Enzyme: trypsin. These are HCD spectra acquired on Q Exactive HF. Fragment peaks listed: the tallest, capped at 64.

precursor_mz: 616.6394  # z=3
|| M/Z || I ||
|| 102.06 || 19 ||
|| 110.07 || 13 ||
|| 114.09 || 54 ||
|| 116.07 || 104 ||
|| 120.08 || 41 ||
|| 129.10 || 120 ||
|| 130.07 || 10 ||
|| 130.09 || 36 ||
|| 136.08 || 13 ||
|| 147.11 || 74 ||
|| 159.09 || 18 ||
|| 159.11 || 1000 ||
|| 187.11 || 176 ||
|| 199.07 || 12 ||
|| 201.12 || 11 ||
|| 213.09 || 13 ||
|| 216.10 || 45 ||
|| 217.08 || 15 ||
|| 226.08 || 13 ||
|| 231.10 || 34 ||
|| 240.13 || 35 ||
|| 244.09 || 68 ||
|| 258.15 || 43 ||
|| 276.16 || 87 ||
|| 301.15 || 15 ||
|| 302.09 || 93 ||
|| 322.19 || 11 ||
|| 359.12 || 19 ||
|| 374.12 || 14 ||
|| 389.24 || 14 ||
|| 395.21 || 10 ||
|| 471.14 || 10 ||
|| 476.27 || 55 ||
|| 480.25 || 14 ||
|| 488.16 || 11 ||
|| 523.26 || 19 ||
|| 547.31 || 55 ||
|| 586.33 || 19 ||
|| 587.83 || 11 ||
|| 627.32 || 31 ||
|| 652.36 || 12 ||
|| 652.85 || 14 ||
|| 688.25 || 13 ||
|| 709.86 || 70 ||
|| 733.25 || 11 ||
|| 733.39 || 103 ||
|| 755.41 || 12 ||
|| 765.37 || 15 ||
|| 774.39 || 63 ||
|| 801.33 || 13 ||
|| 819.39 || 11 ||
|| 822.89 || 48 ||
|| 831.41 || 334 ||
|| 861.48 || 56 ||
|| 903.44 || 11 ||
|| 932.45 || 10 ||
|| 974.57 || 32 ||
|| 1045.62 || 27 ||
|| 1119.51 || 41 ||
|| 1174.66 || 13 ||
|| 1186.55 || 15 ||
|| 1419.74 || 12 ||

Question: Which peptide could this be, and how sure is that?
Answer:
1) SVNEDEEALKWASIEK [high, 99%]

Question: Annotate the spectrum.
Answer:
  102.06 E immonium
  129.10 y1-H2O
  130.09 y1-NH3
  147.11 y1
  159.09 W immonium
  159.11 a2
  187.11 b2
  201.12 int. SI
  216.10 int. NE-CO
  226.08 int. NE-H2O
  244.09 int. NE
  258.15 y2-H2O
  276.16 y2
  301.15 b3
  359.12 int. NED
  374.12 int. EDE
  389.24 y3
  476.27 y4
  488.16 int. NEDE
  547.31 y5
  587.83 y10++
  652.36 y11++
  709.86 y12++
  733.39 y6
  765.37 y13-H2O++
  774.39 y13++
  822.89 y14-NH3++
  831.41 y14++
  861.48 y7
  974.57 y8
  1045.62 y9
  1174.66 y10

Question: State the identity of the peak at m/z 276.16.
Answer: Assignment for m/z 276.16: y2, i.e. the last 2 residues (EK), charge 1+.

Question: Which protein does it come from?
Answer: ABC transporter G family member 35 (ABCG35, Q7PC86), residues 43 to 58 (shared; other genes: 3).

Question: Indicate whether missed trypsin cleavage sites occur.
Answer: It contains 1, located after K10.

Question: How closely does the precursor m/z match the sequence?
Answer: Using the theoretical m/z of 616.6389, one obtains an error of +0.8 ppm.